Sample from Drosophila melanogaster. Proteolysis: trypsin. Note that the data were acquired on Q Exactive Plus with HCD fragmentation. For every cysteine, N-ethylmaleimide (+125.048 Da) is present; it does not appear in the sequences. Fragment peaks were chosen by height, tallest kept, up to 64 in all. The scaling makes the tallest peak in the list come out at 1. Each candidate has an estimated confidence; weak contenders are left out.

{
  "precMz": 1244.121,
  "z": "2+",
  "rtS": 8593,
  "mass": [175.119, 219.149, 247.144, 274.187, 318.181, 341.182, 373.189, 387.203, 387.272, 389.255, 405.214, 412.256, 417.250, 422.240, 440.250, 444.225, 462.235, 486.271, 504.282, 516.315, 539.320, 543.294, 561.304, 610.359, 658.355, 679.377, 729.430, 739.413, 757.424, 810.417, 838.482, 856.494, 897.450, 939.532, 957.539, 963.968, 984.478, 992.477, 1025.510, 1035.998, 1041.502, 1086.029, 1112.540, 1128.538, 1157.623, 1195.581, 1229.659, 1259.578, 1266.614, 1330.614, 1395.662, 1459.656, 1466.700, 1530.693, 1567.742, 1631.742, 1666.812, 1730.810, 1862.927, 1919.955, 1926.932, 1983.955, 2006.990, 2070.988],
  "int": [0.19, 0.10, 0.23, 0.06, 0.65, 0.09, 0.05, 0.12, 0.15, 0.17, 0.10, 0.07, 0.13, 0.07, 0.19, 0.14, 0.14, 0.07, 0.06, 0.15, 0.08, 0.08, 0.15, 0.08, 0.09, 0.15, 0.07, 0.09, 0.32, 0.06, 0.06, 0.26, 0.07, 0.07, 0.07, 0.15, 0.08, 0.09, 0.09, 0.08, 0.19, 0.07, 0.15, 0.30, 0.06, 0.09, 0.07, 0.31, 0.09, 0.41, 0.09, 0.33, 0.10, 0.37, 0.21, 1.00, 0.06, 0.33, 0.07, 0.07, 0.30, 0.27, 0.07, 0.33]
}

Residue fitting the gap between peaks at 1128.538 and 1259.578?
Peak-to-peak difference 131.040; matches methionine (M), residue mass 131.040.

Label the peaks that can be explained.
175.119: y(1)+, 274.187: y(2)+, 387.272: y(3)+, 516.315: y(4)+, 679.377: y(5)+, 897.450: y(7)+, 984.478: y(8)+, 1041.502: y(9)+, 1128.538: y(10)+, 1259.578: y(11)+, 1330.614: y(12)+, 1459.656: y(13)+, 1530.693: y(14)+, 1631.742: y(15)+, 1730.810: y(16)+, 1926.932: y(18)+, 963.968: y(18)++, 1983.955: y(19)+, 992.477: y(19)++, 2070.988: y(20)+, 1035.998: y(20)++, 247.144: b(2)+, 318.181: b(3)+, 417.250: b(4)+, 504.282: b(5)+, 561.304: b(6)+, 658.355: b(7)+, 757.424: b(8)+, 856.494: b(9)+, 957.539: b(10)+, 1157.623: b(12)+, 1195.581: y(11)-CH4SO+, 1266.614: y(12)-CH4SO+, 1395.662: y(13)-CH4SO+, 1466.700: y(14)-CH4SO+, 1567.742: y(15)-CH4SO+, 1666.812: y(16)-CH4SO+, 1862.927: y(18)-CH4SO+, 1919.955: y(19)-CH4SO+, 2006.990: y(20)-CH4SO+, 1112.540: y(22)-NH3++, 486.271: b(5)-H2O+, 543.294: b(6)-H2O+, 739.413: b(8)-H2O+, 838.482: b(9)-H2O+, 939.532: b(10)-H2O+, 219.149: a(2)+, 389.255: a(4)+, 729.430: a(8)+, 341.182: internal-VSGP, 405.214: internal-FAVS

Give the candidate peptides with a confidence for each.
VFAVSGPVVTAEAMSGSAM[+15.9949]YELVR
Estimated probability: 0.95

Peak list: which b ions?
b2, b3, b4, b5, b6, b7, b8, b9, b10 and b12.

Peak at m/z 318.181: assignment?
m/z 318.181 is due to b(3)+, that is, the first 3 residues (VFA), charge 1+.

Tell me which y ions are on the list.
y1, y2, y3, y4, y5, y7, y8, y9, y10, y11, y12, y13, y14, y15, y16, y18, y19 and y20.